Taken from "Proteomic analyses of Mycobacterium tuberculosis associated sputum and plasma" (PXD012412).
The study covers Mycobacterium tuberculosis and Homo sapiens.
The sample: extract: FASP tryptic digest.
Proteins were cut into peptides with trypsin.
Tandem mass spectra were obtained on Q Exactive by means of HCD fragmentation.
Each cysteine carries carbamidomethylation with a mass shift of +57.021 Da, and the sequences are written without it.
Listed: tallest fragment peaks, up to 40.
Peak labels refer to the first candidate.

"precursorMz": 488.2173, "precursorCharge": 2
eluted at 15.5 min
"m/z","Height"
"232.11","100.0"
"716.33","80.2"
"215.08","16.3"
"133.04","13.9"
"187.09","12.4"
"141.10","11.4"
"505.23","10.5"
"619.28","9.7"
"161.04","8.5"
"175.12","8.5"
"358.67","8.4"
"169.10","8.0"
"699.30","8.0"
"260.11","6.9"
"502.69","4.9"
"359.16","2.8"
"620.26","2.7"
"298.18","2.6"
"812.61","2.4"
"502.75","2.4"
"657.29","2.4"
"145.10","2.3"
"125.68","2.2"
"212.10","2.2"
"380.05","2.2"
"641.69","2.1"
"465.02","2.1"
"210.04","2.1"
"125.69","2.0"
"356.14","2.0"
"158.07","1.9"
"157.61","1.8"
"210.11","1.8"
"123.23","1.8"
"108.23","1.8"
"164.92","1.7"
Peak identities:
133.04	a1
175.12	y1
212.10	int(PN)
232.11	a2
260.11	b2
358.67	y6^2
505.23	y4
619.28	y5
699.30	y6-NH3
716.33	y6
Proposed peptide: CVPNSNER (high, 98%)
Formula: C37H62N14O15S | Share of listed intensity explained: 70% | Bonds covered: 4 of 7 | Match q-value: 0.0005